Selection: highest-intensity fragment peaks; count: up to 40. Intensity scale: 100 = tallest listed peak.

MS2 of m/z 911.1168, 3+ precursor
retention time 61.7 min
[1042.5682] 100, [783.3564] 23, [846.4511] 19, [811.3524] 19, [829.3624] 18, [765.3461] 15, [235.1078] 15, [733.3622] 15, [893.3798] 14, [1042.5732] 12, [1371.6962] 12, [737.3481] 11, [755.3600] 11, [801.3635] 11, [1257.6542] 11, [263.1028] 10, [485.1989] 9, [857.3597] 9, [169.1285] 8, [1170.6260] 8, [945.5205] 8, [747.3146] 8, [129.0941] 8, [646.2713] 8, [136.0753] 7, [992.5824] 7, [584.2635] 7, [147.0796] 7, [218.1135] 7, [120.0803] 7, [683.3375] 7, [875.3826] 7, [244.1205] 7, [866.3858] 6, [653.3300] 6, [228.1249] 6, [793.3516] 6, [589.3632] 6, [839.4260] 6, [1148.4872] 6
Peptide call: DFSTNPNSADVVLNSQPVLNYD[-18.0106]ALR
Posterior probability: 0.35
Other possibilities: something unlisted (prob. 0.65)
Interpreted peaks: 120.0803 immonium F | 136.0753 immonium Y | 235.1078 a2 | 263.1028 b2 | 485.1989 int PNSAD | 584.2635 int PNSADV | 733.3622 y6 | 846.4511 y7 | 945.5205 y8 | 1042.5682 y9 | 1148.4872 b11 | 1170.6260 y10 | 1257.6542 y11 | 1371.6962 y12

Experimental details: Peptides were produced with trypsin as the protease.